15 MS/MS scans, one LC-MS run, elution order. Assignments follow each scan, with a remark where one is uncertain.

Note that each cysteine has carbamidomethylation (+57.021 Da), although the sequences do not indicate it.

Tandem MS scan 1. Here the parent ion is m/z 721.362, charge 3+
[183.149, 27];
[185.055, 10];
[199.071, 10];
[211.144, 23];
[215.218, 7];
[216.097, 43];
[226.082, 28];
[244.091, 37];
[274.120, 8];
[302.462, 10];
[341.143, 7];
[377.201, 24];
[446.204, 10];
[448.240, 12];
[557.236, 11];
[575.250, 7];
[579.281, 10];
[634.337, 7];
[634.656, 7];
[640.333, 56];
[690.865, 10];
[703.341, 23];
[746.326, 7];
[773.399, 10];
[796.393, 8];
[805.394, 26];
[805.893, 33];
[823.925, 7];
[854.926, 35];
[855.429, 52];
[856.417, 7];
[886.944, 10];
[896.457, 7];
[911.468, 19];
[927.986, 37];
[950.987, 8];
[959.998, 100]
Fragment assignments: no assignments
Possible peptides: unassigned

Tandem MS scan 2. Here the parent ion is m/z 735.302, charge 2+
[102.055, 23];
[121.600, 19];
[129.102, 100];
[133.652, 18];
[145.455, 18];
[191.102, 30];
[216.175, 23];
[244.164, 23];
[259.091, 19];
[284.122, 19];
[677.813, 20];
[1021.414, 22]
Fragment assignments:
m/z 191.102: y2 +TA
m/z 1021.414: b9
m/z 102.055: Imm-E
Possible peptides:
  KEEM[Oxidation]EEASAEETA - 0.60
  something else - 0.40

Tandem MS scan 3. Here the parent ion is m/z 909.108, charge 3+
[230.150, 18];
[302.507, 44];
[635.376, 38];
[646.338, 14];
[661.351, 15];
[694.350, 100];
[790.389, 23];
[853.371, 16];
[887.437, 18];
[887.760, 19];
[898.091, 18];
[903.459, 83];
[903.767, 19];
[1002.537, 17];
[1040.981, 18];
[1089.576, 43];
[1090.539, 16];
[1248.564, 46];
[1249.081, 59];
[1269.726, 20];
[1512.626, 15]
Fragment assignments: no assignments
Possible peptides: unidentified

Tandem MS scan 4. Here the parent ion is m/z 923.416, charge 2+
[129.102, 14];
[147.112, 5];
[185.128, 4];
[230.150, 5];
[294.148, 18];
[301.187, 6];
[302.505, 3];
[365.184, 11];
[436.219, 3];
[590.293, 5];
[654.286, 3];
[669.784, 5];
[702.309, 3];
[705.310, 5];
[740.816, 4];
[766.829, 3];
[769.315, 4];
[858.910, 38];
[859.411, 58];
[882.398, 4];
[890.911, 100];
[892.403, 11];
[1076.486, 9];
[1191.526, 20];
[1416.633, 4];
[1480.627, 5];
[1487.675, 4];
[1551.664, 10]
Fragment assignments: no assignments
Possible peptides: not identified

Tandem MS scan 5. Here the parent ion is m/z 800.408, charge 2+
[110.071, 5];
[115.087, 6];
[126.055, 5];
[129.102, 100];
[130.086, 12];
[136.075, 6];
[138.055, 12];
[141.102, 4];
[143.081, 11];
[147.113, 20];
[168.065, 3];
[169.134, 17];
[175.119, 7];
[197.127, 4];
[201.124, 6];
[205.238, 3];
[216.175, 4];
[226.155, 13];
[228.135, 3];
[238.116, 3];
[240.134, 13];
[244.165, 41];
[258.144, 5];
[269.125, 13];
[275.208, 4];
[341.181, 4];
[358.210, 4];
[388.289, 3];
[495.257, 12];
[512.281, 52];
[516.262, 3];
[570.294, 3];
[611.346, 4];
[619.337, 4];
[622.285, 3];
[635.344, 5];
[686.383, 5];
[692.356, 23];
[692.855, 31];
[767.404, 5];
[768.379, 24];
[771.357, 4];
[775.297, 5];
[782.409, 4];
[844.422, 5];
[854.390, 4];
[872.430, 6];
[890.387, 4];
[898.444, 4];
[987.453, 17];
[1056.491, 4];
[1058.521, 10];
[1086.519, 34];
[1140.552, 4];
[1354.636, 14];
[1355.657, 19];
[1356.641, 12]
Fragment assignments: no assignments
Possible peptides: no confident match

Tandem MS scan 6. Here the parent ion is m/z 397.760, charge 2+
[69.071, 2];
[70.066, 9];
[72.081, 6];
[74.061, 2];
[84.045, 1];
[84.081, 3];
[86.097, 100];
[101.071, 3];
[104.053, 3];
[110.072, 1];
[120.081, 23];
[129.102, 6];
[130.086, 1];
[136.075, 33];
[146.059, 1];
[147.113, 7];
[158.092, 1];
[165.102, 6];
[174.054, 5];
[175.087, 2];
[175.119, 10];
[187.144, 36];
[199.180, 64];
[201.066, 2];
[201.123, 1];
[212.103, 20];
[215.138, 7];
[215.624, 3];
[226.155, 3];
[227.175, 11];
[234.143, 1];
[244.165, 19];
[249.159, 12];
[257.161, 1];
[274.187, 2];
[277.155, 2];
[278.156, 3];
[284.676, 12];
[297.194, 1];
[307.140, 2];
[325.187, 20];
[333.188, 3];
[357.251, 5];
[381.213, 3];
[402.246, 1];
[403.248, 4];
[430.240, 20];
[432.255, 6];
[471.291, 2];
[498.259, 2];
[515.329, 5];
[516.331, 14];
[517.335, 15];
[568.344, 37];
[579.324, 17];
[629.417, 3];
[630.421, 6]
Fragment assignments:
m/z 147.113: y1 +K
m/z 244.165: y2 +P
m/z 357.251: y3 +L
m/z 471.291: y4 +N
m/z 568.344: y5 +P
m/z 284.676: y5++
m/z 227.175: b2 +II
m/z 129.102: y1-H2O
m/z 130.086: y1-NH3
m/z 226.155: y2-H2O
m/z 199.180: a2
m/z 212.103: int PN
m/z 325.187: int IPN
m/z 70.066: Imm-P
m/z 84.081: Imm-K-NH3
m/z 86.097: Imm-L/I
Possible peptides:
  IIPNLPK - 0.80
  something else - 0.20

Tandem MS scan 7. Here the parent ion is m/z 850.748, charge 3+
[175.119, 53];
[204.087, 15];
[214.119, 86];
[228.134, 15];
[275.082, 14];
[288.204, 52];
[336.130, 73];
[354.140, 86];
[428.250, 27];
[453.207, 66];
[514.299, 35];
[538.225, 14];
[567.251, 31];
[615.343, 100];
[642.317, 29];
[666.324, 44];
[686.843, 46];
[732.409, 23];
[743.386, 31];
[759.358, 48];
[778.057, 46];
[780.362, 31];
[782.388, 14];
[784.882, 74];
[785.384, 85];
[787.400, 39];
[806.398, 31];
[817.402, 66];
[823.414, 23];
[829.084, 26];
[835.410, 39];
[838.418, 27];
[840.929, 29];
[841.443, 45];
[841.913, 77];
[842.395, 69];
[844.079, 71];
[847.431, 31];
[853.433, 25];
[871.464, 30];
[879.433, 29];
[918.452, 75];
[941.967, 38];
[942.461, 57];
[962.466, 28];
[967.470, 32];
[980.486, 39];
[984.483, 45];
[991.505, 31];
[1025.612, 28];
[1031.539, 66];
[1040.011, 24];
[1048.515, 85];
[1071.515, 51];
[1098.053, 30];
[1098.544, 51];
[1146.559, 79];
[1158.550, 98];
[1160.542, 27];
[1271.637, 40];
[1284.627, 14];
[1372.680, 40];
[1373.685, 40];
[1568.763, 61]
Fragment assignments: no assignments
Possible peptides: not identified

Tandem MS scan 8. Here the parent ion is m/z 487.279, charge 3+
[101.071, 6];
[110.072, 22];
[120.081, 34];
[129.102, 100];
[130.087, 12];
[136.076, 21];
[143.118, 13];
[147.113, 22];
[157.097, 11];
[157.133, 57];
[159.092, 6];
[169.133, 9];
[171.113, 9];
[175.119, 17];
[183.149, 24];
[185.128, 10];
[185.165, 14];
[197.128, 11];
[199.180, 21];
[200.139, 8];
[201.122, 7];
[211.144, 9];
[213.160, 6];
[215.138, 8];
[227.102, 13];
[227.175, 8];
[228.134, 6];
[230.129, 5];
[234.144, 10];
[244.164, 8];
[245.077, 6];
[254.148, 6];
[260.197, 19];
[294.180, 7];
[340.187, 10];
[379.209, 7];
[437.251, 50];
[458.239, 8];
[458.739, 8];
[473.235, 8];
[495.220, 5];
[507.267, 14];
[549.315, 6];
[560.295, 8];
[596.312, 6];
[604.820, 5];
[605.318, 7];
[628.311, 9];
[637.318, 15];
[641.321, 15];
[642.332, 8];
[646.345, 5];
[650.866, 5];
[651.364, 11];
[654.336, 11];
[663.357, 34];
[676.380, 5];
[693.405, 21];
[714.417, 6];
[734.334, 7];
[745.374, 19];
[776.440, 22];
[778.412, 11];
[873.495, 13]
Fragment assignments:
m/z 175.119: y1 +R
m/z 693.405: y5
m/z 379.209: b4
m/z 507.267: b5 +Q
m/z 654.336: b6 +F
m/z 676.380: y5-NH3
m/z 101.071: Imm-Q
m/z 110.072: Imm-H
m/z 120.081: Imm-F
m/z 136.076: Imm-Y
Possible peptides:
  HGAIQFINLYKR - 0.75
  something else - 0.25

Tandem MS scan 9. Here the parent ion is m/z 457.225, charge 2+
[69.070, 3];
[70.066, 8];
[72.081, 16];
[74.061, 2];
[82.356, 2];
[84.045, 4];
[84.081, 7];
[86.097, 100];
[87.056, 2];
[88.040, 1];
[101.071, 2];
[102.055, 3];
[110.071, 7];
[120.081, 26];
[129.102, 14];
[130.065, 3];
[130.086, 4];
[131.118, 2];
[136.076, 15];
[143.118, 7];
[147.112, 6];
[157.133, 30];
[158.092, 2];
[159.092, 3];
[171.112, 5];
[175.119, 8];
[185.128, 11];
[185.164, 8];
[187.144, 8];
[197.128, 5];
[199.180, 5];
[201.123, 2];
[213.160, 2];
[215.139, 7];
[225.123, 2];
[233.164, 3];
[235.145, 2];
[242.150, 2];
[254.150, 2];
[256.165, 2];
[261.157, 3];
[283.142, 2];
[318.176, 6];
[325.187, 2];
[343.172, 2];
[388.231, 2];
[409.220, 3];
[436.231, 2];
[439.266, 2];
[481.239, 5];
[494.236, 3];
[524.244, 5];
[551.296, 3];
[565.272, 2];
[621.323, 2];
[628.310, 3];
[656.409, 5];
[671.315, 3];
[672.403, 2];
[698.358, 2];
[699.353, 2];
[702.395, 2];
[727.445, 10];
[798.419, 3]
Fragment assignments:
m/z 175.119: y1 +R
m/z 409.220: y3 +AY
m/z 524.244: y4 +D
m/z 671.315: y5 +F
m/z 158.092: y1-NH3
m/z 225.123: b2-H2O
m/z 102.055: a1
m/z 215.139: a2
m/z 84.045: Imm-E-H2O
m/z 86.097: Imm-L/I
m/z 88.040: Imm-D
m/z 120.081: Imm-F
m/z 136.076: Imm-Y
Possible peptides:
  ELFDAYR - 0.70
  something else - 0.30
Likely co-fragmented peptide: IGLFYGNK, charge 2, m/z 456.25; its peaks: y1 147.112, b2 171.112, y2 261.157, y3 318.176, y4 481.239, y5 628.310, y7 798.419

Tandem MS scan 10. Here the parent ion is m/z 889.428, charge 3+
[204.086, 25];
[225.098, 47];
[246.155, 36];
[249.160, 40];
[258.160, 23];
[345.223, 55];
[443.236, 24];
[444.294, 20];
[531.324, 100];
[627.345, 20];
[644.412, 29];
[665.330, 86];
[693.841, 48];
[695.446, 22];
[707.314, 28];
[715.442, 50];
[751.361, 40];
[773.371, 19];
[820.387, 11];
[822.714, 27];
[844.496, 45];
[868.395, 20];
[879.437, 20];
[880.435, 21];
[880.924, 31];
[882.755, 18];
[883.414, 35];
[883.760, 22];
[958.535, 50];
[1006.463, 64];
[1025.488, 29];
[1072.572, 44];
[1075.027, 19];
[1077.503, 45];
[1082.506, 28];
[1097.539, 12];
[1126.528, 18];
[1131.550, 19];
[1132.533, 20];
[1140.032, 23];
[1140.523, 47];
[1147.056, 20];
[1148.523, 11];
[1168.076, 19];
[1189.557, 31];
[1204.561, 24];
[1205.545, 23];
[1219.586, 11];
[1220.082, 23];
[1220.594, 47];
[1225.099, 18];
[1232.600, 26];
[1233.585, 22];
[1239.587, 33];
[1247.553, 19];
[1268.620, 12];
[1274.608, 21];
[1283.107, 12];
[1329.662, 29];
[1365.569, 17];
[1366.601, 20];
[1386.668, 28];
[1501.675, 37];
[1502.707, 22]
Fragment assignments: no assignments
Possible peptides: no confident match
Several fragments fit a peptide of similar m/z: LYDGPCNNEAISVVAR, charge 2, m/z 889.43; its peaks: y2 246.155, y3 345.223, y4 444.294, y5 531.324, y6 644.412, y7 715.442, y9 958.535, y10 1072.572, y11 1232.600, y12 1329.662

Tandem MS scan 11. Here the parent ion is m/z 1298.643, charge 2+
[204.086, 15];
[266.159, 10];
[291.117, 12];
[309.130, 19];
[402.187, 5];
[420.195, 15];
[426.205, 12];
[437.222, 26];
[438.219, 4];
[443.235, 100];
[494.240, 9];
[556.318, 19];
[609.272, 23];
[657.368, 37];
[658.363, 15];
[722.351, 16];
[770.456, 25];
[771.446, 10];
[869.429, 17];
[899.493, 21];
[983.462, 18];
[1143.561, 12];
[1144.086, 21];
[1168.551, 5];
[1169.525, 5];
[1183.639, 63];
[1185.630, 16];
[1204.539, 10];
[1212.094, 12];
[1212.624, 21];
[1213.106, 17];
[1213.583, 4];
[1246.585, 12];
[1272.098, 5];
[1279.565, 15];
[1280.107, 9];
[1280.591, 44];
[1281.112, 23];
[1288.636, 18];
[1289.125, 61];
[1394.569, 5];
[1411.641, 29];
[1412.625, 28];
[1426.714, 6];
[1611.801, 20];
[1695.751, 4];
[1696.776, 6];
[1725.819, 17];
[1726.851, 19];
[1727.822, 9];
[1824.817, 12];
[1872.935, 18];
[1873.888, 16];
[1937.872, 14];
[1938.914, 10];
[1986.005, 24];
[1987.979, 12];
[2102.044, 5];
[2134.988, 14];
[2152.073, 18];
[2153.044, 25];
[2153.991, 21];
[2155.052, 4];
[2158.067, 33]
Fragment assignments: no assignments
Possible peptides: unassigned
Several fragments fit a peptide of similar m/z: GNHKGDLFNGQQDGNIEITLPNGR, charge 2, m/z 1297.64; its peaks: b3 309.130, b4 437.222, y4 443.235, y5 556.318, b6 609.272, y6 657.368, y7 770.456, b8 869.429, y8 899.493, b11 1168.551, y11 1183.639, b13 1411.641, y15 1611.801, b17 1824.817, y18 1986.005

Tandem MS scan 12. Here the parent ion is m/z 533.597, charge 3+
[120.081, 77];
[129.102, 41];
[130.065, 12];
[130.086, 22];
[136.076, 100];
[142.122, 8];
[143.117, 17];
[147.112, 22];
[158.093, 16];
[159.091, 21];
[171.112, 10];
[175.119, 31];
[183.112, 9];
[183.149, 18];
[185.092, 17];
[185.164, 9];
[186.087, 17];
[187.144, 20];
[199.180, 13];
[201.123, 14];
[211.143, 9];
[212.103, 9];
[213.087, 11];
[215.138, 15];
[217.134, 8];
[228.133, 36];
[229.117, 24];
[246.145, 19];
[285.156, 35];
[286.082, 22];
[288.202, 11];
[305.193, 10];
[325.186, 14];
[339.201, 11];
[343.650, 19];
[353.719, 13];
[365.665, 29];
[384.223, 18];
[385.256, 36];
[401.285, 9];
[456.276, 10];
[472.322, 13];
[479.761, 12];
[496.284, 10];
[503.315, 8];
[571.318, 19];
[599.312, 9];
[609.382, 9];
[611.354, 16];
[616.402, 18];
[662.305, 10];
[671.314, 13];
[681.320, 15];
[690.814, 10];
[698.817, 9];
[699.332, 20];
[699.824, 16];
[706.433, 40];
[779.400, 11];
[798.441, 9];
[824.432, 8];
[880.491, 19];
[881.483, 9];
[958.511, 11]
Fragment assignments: no assignments
Possible peptides: not identified

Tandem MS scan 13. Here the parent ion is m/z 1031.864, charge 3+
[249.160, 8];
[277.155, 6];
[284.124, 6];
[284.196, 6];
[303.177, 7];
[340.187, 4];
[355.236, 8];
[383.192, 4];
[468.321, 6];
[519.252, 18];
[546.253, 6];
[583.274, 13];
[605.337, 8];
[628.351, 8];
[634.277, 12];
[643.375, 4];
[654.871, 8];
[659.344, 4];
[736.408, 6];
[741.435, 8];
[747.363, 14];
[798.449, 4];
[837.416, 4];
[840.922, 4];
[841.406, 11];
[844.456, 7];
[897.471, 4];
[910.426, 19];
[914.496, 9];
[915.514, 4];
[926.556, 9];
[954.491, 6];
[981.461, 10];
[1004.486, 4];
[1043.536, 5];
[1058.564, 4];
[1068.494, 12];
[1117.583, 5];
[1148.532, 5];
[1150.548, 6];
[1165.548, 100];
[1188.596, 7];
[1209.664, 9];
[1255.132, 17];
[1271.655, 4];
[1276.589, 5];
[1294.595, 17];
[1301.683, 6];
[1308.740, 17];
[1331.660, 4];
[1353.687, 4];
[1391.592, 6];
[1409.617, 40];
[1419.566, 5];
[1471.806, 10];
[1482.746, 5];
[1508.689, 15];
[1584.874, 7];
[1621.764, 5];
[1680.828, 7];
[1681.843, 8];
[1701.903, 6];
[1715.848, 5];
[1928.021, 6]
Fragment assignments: no assignments
Possible peptides: unassigned

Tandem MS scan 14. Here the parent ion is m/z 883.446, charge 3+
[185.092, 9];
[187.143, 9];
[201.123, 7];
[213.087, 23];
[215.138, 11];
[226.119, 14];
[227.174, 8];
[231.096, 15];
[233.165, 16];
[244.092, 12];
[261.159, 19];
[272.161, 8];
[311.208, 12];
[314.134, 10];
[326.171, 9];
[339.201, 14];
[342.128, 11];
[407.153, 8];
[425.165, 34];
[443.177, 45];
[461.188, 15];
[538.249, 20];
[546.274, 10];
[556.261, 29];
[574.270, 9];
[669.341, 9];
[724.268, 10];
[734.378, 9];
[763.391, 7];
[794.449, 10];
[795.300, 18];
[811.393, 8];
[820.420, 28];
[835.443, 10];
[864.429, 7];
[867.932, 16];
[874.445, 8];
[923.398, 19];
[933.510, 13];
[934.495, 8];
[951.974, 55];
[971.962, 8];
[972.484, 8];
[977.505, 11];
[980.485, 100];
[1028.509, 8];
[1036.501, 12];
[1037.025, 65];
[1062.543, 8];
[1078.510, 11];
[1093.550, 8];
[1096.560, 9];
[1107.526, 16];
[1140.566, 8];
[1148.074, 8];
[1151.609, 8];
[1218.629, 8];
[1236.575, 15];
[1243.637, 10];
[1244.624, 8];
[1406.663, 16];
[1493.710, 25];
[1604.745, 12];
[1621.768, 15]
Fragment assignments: no assignments
Possible peptides: no peptide assigned

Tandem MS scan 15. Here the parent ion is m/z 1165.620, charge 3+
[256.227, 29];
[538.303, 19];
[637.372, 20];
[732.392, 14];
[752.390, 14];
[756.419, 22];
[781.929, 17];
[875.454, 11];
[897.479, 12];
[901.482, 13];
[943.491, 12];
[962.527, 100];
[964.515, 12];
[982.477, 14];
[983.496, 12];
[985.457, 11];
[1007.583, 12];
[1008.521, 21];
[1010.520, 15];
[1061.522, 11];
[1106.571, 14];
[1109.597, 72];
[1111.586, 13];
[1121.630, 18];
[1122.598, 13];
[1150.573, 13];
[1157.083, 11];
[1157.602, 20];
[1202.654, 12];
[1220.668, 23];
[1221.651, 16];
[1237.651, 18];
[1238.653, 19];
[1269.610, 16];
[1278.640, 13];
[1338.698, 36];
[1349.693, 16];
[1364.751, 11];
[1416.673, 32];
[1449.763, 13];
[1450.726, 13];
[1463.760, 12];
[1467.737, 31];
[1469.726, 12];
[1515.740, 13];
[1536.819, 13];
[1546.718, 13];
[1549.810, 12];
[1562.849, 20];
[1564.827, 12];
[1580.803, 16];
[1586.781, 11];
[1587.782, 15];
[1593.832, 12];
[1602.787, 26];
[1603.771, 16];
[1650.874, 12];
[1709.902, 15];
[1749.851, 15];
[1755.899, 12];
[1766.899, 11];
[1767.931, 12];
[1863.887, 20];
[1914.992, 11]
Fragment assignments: no assignments
Possible peptides: unknown
Several fragments fit a peptide of similar m/z: SIIGLLQSHATVENVFGFLETQFPIDVSYLR, charge 3, m/z 1165.28; its peaks: y6 752.390, y8 962.527, y9 1109.597, b11 1121.630, y10 1237.651, y11 1338.698, b15 1562.849

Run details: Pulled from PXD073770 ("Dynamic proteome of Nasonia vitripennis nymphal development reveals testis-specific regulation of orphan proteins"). Species of origin: Nasonia vitripennis. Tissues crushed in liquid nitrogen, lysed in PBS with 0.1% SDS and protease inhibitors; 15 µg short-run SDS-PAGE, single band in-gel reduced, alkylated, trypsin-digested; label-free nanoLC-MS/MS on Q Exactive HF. Proteins were cut into peptides with trypsin. Note that the instrument was Q Exactive HF.